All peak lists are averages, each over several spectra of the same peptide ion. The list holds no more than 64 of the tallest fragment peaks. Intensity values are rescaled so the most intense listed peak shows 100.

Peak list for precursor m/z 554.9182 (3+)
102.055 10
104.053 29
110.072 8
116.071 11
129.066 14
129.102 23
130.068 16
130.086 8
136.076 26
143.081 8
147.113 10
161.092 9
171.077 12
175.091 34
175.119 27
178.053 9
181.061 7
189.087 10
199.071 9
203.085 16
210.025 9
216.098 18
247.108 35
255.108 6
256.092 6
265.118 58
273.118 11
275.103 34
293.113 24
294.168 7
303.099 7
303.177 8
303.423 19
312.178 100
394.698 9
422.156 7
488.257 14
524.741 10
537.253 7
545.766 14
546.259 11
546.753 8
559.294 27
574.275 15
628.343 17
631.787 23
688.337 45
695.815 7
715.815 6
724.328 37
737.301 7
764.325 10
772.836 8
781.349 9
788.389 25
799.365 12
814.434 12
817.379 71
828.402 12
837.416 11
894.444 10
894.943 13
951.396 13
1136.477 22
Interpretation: TNGQDVNMRGYDHR
Chance of being right: 0.99
Formula: C66H103N25O24S | Share of listed intensity explained: 32% | Backbone bonds with an ion: 8 of 13 | Order taken from the database: N7-D12
Assigned peaks:
102.055 10 ?
104.053 29 immonium M
110.072 8 immonium H
116.071 11 ?
129.066 14 ?
129.102 23 ?
130.068 16 ?
130.086 8 ?
136.076 26 immonium Y
143.081 8 ?
147.113 10 ?
161.092 9 ?
171.077 12 ?
175.091 34 ?
175.119 27 y1
178.053 9 ?
181.061 7 ?
189.087 10 ?
199.071 9 b2-NH3
203.085 16 ?
210.025 9 ?
216.098 18 b2
247.108 35 ?
255.108 6 b3-H2O
256.092 6 b3-NH3
265.118 58 ?
273.118 11 b3
275.103 34 ?
293.113 24 ?
294.168 7 y2-H2O
303.099 7 ?
303.177 8 ?
303.423 19 ?
312.178 100 y2
394.698 9 ?
422.156 7 ?
488.257 14 ?
524.741 10 y8^2
537.253 7 ?
545.766 14 ?
546.259 11 ?
546.753 8 ?
559.294 27 ?
574.275 15 y9^2
628.343 17 ?
631.787 23 y10^2
688.337 45 ?
695.815 7 y11^2
715.815 6 y12-NH3^2
724.328 37 y12^2
737.301 7 ?
764.325 10 ?
772.836 8 y13-NH3^2
781.349 9 y13^2
788.389 25 ?
799.365 12 ?
814.434 12 ?
817.379 71 ?
828.402 12 ?
837.416 11 ?
894.444 10 ?
894.943 13 ?
951.396 13 ?
1136.477 22 ?

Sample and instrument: The sample originates from Escherichia coli. Fragmentation by HCD.